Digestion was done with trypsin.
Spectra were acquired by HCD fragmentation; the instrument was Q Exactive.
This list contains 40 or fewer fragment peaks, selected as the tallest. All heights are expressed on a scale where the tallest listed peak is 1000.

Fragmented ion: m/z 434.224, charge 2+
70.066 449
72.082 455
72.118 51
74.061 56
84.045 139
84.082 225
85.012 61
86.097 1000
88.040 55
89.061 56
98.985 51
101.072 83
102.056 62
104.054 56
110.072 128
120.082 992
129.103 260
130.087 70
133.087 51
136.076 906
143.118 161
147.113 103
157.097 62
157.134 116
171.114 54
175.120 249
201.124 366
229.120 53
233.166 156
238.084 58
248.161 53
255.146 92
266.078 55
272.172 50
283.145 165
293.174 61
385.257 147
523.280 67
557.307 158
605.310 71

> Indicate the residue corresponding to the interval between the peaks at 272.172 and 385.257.
Between the peaks lies a gap of 113.085, matching leucine or isoleucine (L/I), for which the residue mass is 113.084.

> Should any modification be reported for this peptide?
No, none to report.

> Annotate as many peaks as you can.
175.120 = y1, 272.172 = y2, 385.257 = y3, 557.307 = y5, 255.146 = y2-NH3, 283.145 = a2, 201.124 = DI-CO internal, 229.120 = DI internal, 70.066 = imm. P, 86.097 = imm. L/I, 88.040 = imm. D, 120.082 = imm. F, 136.076 = imm. Y

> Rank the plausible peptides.
YFGDIPR (98%)

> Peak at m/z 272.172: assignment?
What appears at m/z 272.172 is y2, namely the last 2 residues (PR), charge 1+.